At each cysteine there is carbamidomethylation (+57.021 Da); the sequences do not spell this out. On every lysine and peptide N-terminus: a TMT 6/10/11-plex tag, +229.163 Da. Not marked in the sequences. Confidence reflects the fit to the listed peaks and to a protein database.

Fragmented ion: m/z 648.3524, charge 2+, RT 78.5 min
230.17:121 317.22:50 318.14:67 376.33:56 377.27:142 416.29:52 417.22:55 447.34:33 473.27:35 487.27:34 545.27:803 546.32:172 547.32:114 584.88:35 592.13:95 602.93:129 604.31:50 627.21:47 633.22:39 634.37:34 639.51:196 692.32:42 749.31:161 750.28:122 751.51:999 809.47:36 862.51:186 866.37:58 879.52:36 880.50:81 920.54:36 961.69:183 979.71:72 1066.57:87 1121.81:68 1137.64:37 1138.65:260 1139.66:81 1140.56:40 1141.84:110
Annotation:
y2-NH3	318.14
y6^2	376.33
y3-H2O	416.29
y3-NH3	417.22
b3	545.27
b3 M+1	546.32
y5	604.31
parent-H2O^2	639.51
b4	692.32
b5	749.31
y6	751.51
b6	862.51
y7	866.37
b7	961.69
y8	979.71
b8	1121.81
Proposed sequence: SLDFGLVCR
P(correct): 99%
PTMs: only the fixed ones
Elemental formula: C54[13C]4H95N14[15N]O16S
Intensity explained: 64%
Backbone bonds with an ion: 8 of 8
Neutral mass: 1294.690 Da
Specificity: one end was not made by the enzyme
Order taken from the database: none

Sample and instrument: Sample: Homo sapiens. Experimental condition: material: bronchoalveolar lavage fluid supernatant; mixed groups: active TB pretreatment and end of treatment in one TMT set; extract: albumin and IgG depleted, C18 StageTip fractionated peptides; fraction: fraction 8. Proteolysis was carried out with trypsin. Tandem mass spectra were obtained on Orbitrap Fusion Lumos by means of CID fragmentation. MS2 resolution: low (0.5 m/z tolerance).